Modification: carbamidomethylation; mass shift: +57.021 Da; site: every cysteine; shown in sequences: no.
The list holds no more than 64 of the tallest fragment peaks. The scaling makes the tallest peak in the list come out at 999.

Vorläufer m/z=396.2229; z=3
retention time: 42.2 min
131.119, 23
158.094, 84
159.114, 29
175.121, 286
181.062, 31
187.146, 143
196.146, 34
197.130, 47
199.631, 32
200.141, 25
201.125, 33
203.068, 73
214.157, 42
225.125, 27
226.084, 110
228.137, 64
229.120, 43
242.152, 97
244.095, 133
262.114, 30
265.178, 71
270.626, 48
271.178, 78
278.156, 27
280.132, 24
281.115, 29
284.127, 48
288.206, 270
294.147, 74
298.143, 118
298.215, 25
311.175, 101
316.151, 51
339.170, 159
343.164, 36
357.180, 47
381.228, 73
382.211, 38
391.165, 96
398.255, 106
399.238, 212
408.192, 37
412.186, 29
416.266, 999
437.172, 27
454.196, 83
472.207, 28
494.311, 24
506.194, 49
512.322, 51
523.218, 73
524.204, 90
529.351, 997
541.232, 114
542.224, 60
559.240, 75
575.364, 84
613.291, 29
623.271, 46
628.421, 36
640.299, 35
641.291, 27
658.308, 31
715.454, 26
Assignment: ENLDSVIQIR (99%)
Precursor error: +9.7 ppm | Explained intensity: 75% | Backbone bonds with an ion: 8 of 9 | Organism: Homo sapiens | Residues the ladder does not order: E1-N2
Peak identities: 158.094 y1-NH3; 175.121 y1; 200.141 int. NL-CO; 201.125 int. LD-CO; 203.068 int. DS; 214.157 int. IQ-CO; 226.084 b2-H2O; 228.137 int. NL; 229.120 int. LD; 242.152 int. IQ; 244.095 b2; 265.178 y4^2; 271.178 y2-NH3; 288.206 y2; 298.143 int. LDS-H2O; 316.151 int. LDS; 339.170 b3-H2O; 343.164 int. NLD; 357.180 b3; 398.255 y3-H2O; 399.238 y3-NH3; 416.266 y3; 454.196 b4-H2O; 472.207 b4; 512.322 y4-NH3; 529.351 y4; 541.232 b5-H2O; 559.240 b5; 628.421 y5; 640.299 b6-H2O; 658.308 b6; 715.454 y6

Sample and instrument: Source organism: Homo sapiens. The digesting enzyme was trypsin. Ion dissociation was performed by HCD.